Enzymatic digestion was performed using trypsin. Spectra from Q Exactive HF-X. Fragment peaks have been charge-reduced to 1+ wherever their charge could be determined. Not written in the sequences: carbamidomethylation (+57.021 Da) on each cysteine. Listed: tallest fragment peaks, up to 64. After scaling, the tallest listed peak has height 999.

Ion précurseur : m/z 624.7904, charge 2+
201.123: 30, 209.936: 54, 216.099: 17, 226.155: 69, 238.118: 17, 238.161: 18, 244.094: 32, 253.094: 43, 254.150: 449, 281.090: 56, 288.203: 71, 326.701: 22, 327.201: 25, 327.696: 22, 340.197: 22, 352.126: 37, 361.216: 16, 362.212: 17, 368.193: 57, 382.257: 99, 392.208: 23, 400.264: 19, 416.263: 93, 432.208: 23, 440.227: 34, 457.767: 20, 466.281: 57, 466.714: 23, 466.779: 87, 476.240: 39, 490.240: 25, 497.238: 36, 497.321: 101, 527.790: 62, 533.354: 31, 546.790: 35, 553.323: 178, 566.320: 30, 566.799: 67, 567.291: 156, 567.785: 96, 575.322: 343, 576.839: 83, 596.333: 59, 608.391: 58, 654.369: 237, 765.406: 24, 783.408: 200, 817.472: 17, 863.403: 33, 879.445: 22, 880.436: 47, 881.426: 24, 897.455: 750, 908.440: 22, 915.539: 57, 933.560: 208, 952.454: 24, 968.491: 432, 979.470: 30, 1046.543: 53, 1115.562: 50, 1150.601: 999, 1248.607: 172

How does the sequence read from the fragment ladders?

The neutral mass calculated from the precursor m/z 624.7904 and charge 2+ is 1247.566 Da.

y ladder as read from the C-terminus, with water plus a proton (19.018) as the base:
y2 288.203: +269.185 = perhaps L/I + R (order unknown)
y3 416.263: +128.060 = Q
y4 553.323: +137.060 = H
y5 654.369: +101.046 = T
y6 783.408: +129.039 = E
y7 897.455: +114.047 = N
y8 968.491: +71.036 = A
Interval from the last y ion to the full peptide (MH+): 280.08 = a stretch of undetermined residues

b series (read from the N-terminus; start 1.007, a proton):
b(n) 281.090: +280.083 = a stretch of undetermined residues
b(n) 352.126: +71.036 = A

Sequence with mass gaps: [280.083 Da]ANETHQ[269.185 Da].

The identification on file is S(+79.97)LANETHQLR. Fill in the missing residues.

280.083 Da is S(+79.97)L, whose residues add up to 280.082.
269.185 Da is LR, whose residues add up to 269.185.
The peptide's calculated mass is 1247.566 Da.

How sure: almost certain, 99%
Peak identities: internal NE-CO = 216.10, internal NE = 244.09, a2+ = 253.09, b3-H3PO4+ = 254.15, b2+ = 281.09, y2+ = 288.20, b3+ = 352.13, b4-H3PO4+ = 368.19, y6++ = 392.21, y3+ = 416.26, b8-H3PO4++ = 432.21, y7-H2O++ = 440.23, y8-NH3++ = 476.24, b5-H3PO4+ = 497.24, y4+ = 553.32, y5+ = 654.37, y6-H2O+ = 765.41, y6+ = 783.41, b8-H3PO4+ = 863.40, y7-H2O+ = 879.45, y7-NH3+ = 880.44, y7+ = 897.46, y8+ = 968.49